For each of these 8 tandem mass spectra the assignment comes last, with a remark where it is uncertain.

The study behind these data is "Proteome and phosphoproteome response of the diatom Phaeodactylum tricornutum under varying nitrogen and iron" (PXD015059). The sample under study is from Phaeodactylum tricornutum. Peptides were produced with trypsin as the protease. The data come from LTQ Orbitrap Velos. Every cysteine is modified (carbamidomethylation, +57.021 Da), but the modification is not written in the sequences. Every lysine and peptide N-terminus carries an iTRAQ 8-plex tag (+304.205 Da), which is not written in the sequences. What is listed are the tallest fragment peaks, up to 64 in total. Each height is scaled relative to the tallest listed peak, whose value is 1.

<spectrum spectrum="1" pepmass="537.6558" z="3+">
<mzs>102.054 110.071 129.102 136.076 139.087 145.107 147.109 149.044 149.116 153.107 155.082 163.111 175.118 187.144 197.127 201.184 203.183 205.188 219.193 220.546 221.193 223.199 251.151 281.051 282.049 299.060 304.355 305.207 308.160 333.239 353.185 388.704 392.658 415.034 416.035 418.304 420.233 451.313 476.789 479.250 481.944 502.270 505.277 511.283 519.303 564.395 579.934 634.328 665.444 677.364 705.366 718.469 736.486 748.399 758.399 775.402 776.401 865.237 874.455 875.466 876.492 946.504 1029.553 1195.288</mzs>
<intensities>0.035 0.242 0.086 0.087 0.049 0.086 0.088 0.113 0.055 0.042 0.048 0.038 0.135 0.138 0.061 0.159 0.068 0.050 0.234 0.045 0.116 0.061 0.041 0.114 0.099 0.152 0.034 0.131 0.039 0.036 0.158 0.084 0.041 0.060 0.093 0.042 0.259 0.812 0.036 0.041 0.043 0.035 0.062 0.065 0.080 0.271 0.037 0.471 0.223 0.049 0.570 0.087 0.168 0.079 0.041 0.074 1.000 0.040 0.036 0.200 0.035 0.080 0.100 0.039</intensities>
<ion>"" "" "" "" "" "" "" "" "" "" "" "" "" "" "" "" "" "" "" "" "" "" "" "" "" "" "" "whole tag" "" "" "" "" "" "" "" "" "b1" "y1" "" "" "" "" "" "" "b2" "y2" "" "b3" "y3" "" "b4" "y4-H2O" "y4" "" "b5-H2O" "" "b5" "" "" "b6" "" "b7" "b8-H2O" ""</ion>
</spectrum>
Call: DVN(deam)AAVATIK
ID confidence: very strong, 99%
Bonds covered: 9 of 9
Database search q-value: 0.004
Protein's organism: Phaeodactylum tricornutum

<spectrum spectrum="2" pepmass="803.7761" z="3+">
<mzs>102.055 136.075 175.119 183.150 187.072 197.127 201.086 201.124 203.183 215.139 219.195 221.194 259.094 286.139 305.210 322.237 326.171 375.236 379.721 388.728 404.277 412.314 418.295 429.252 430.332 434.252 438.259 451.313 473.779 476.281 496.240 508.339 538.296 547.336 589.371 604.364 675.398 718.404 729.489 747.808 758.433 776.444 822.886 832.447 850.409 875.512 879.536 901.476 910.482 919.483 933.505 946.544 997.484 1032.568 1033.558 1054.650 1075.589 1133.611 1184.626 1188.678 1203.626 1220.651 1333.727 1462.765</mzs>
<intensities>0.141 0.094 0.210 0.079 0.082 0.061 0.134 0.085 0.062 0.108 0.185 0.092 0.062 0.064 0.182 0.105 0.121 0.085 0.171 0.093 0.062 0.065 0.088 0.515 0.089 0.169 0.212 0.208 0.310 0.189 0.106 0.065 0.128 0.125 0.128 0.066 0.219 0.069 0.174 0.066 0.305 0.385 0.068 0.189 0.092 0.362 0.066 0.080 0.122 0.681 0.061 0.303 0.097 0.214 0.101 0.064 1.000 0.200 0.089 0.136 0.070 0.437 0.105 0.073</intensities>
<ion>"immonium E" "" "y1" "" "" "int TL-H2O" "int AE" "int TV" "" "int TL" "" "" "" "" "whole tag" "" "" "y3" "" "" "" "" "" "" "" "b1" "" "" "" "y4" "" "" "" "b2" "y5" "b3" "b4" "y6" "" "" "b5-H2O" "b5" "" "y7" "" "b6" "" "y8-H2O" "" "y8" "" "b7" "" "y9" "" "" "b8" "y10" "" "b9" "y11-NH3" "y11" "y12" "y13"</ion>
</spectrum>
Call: Q(deam)LGATVAEISTLSNELTTVR picked at isotope +1
ID confidence: strong, 90%
Bonds covered: 18 of 19
Protein's organism: Phaeodactylum tricornutum

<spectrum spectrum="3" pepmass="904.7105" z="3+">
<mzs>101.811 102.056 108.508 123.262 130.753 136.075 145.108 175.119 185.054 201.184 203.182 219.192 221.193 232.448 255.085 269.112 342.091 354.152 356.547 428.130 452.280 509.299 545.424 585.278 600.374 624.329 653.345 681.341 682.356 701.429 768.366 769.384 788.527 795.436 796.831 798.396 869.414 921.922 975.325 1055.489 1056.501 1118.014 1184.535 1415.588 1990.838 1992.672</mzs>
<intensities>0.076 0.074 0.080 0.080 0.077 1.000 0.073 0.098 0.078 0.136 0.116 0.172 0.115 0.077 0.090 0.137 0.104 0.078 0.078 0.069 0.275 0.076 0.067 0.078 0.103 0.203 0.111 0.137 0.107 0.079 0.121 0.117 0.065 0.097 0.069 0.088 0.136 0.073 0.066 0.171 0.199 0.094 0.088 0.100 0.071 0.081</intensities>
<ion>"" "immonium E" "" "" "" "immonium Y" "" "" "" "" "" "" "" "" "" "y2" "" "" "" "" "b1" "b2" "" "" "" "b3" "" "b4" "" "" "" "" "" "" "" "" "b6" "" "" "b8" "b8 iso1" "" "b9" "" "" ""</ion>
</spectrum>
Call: FGDGSTADEDDADN(deam)GSLQDDLYS
ID confidence: moderate, 70%
Lower-ranked matches: FGDGSTADEDDADNGSLQDDLYS picked at isotope +1 - very weak, 15%
Deamidation and a 13C precursor both add about 1 Da.
Protein's organism: Phaeodactylum tricornutum

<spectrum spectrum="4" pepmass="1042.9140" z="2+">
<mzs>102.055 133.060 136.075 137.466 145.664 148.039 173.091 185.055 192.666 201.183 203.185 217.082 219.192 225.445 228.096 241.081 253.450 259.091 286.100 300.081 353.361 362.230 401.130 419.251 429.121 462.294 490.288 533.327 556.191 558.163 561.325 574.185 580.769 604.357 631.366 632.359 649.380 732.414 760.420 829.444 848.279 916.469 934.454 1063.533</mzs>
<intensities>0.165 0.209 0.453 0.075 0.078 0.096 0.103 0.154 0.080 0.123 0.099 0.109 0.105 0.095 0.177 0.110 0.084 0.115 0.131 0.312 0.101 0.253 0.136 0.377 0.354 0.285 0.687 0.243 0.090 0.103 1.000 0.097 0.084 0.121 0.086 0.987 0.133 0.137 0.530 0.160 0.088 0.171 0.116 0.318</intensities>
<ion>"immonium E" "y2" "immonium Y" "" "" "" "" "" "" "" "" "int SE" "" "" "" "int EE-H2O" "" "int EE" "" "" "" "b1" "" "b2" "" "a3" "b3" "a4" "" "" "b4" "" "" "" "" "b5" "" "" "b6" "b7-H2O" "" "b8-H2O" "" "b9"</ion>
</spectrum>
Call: GGAAAQSSEYDS(ph)DEEAGG
ID confidence: weak, 60%
Lower-ranked matches: GGAAAQSSEY(ph)DSDEEAGG - very weak, 15%; GGAAAQS(ph)SEYDSDEEAGG - very weak, 5%; GGAAAQSS(ph)EYDSDEEAGG - very weak, 5%
Localization is not certain.
Protein's organism: Phaeodactylum tricornutum

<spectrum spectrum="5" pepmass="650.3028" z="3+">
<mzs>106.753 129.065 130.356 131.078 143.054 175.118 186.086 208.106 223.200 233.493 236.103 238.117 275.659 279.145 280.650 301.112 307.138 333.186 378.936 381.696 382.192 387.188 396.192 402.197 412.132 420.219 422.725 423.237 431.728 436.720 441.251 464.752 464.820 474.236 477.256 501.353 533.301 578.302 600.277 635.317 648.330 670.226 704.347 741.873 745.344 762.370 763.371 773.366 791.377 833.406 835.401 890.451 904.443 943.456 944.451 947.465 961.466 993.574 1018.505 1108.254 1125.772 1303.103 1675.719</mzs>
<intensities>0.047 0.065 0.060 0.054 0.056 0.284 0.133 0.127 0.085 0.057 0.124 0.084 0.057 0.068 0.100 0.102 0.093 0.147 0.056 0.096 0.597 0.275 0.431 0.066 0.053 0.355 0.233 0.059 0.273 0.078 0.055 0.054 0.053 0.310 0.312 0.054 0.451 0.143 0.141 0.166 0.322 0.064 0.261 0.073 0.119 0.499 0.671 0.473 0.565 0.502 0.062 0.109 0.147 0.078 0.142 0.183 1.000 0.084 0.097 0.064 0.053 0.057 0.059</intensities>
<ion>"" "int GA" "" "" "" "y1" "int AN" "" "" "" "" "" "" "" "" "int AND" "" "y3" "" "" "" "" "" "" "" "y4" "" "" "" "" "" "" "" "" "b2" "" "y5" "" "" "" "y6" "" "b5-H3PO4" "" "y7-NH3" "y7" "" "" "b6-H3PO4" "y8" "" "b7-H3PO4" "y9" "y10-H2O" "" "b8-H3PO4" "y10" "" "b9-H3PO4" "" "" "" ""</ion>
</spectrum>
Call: GN(deam)T(ph)GSSVGAANDLSSAR
ID confidence: strong, 90%
Bonds covered: 10 of 16
Protein's organism: Phaeodactylum tricornutum

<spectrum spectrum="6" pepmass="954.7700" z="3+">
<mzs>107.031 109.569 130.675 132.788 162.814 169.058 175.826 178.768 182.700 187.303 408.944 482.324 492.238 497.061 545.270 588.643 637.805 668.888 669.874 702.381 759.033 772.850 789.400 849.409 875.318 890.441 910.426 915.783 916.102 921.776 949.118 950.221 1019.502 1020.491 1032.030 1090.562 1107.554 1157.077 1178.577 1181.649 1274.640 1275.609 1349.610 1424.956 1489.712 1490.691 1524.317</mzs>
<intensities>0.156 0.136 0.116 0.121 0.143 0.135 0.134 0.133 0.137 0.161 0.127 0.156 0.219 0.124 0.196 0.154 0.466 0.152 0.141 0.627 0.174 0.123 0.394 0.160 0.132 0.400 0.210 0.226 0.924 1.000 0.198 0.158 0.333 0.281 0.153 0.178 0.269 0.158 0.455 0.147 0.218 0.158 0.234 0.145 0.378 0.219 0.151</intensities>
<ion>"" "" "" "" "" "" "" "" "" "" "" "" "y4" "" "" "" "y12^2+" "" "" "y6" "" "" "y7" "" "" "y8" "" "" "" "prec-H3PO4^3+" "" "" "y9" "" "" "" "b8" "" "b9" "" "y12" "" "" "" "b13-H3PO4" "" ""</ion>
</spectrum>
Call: EADETGSLAGNAS(ph)PSAETSPITSER picked at isotope +1
ID confidence: weak, 50%
Lower-ranked matches: EADET(ph)GSLAGNASPSAETSPITSER picked at isotope +1 - very weak, 15%; EADETGS(ph)LAGNASPSAETSPITSER picked at isotope +1 - very weak, 5%
Localization is not certain.

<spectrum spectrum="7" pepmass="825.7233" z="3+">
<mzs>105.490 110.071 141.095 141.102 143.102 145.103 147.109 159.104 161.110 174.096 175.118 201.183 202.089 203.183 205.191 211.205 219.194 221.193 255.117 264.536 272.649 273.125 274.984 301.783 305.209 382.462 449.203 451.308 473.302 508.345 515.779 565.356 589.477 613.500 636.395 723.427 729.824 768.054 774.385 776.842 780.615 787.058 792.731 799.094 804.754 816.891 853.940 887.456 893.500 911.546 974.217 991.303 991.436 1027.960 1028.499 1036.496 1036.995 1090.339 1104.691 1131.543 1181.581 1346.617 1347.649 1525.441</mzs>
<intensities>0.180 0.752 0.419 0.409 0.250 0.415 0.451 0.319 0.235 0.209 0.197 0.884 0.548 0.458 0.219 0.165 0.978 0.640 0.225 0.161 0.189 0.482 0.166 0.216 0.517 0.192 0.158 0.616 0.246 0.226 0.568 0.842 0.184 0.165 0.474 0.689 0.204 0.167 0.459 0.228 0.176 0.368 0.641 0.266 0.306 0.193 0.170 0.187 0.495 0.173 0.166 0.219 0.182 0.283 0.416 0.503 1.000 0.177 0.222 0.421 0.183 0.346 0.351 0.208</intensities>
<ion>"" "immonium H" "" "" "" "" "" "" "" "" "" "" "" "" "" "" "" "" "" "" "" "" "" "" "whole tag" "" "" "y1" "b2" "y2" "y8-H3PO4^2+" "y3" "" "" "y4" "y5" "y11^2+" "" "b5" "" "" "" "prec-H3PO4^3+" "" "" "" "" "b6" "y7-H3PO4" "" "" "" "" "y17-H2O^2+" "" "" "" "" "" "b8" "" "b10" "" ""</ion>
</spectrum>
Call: PAADDLEDTNHS(ph)TSAGGK picked at isotope +1
ID confidence: moderate, 80%
Lower-ranked matches: PAADDLEDTNHST(ph)SAGGK picked at isotope +1 - very weak, 15%
Localization is not certain.
Protein's organism: Phaeodactylum tricornutum

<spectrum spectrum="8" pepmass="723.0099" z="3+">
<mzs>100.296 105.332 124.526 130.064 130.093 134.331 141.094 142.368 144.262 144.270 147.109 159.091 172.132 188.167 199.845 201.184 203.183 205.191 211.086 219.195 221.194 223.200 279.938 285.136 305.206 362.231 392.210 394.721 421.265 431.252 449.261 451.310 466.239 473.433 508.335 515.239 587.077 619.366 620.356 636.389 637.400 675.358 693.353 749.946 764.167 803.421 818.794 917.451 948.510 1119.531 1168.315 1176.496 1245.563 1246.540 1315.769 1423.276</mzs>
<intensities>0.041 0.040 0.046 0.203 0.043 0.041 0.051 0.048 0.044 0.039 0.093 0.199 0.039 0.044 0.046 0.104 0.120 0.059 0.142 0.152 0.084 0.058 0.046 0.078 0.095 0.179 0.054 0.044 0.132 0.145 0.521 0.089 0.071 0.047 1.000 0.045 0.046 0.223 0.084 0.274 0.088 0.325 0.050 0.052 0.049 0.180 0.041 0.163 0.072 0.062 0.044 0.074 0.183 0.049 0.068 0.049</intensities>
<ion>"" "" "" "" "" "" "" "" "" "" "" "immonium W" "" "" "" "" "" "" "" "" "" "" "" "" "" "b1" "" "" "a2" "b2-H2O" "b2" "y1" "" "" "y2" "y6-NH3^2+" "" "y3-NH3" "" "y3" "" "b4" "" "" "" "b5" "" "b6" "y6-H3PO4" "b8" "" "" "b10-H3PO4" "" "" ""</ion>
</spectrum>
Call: GSPEQNSDGS(ph)WQGK picked at isotope +2
ID confidence: strong, 90%
Lower-ranked matches: GSPEQNS(ph)DGSWQGK picked at isotope +2 - very weak, 5%
Localization is not certain.
Bonds covered: 9 of 13
Protein's organism: Phaeodactylum tricornutum